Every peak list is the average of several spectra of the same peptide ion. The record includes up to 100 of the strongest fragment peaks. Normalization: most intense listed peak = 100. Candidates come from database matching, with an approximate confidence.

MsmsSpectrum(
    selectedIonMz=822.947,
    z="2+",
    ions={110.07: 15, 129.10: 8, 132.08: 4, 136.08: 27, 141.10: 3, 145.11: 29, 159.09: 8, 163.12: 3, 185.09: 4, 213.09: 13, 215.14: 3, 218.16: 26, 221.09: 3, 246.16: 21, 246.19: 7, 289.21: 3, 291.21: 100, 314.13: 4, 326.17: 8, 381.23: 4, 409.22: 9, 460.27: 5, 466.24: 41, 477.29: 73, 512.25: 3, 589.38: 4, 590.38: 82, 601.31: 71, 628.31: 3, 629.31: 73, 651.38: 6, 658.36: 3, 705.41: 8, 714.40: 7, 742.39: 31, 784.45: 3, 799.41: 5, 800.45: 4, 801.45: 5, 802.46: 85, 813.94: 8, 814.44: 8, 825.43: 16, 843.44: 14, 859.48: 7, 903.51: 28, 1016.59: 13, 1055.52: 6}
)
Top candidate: (+144.10)-TYGYLTPDLWK(+144.10)
Confidence in the match: 99%
Also possible: n/a
Mods: an iTRAQ 4-plex tag on the N-terminus and an iTRAQ 4-plex tag on K11
Backbone bonds with an ion: 10 of 10
Peak assignments: 136.08 is imm(Y); 145.11 is intact tag; 159.09 is imm(W); 185.09 is int. PD-CO; 213.09 is int. PD; 215.14 is int. LT; 218.16 is a1; 221.09 is int. YG; 246.16 is b1; 291.21 is y1; 314.13 is int. TPD; 326.17 is int. PDL; 381.23 is a2; 409.22 is b2; 460.27 is y2-NH3; 466.24 is b3; 477.29 is y2; 512.25 is int. PDLW; 590.38 is y3; 601.31 is a4; 629.31 is b4; 705.41 is y4; 714.40 is a5; 742.39 is b5; 784.45 is y5-H2O; 802.46 is y5; 813.94 is precursor-H2O(2+); 814.44 is precursor-NH3(2+); 825.43 is b6-H2O; 843.44 is b6; 903.51 is y6; 1016.59 is y7; 1055.52 is b8

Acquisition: The biological material was derived from Plasmodium falciparum. MS2 fragmentation method: HCD.